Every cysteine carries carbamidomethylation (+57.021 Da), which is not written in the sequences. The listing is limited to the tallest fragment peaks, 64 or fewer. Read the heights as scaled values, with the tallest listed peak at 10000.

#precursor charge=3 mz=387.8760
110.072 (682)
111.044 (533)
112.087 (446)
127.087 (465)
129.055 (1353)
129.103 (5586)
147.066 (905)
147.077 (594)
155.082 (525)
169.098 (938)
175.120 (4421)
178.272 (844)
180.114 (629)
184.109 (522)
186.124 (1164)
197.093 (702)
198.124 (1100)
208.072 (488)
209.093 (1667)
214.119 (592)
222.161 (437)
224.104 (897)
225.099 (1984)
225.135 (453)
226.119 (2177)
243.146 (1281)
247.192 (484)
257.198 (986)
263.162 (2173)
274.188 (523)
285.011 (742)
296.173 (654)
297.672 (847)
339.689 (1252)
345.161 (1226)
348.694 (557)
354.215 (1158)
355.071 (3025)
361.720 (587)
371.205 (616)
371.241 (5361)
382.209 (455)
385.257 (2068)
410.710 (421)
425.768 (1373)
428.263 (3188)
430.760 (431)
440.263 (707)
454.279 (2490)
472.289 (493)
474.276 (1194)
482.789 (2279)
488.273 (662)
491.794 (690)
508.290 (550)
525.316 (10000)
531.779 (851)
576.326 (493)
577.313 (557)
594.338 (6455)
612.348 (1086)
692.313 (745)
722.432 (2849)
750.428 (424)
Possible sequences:
  VNKKS(ph)PGPVR (99%)
Modifications: phosphorylation on S5
Calculated mass: 1160.6067 Da
Explained intensity: 54%
Bonds covered: 9 of 9
Measured neutral mass: 1160.606 Da
Explained peaks:
mz,ion
112.09,Imm-R-NH3
127.09,int PG-CO
155.08,int PG
175.12,y1
186.12,y3++
197.09,b2-NH3
214.12,b2
243.15,int NK
257.20,int KK
263.16,y5++
274.19,y2
297.67,y6-H3PO4++
354.22,y3-NH3
361.72,y7-H3PO4++
371.24,y3
410.71,y7++
425.77,y8-H3PO4++
428.26,y4
482.79,y9-H3PO4++
508.29,y5-NH3
525.32,y5
531.78,y9++
594.34,y6-H3PO4
692.31,y6
722.43,y7-H3PO4

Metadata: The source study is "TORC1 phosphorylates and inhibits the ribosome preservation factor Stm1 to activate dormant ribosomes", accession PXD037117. The study's record names Saccharomyces cerevisiae and Homo sapiens. Sample conditions: extract: phosphopeptides (Fe(III)-IMAC enrichment). Source instrument: Orbitrap Fusion Lumos.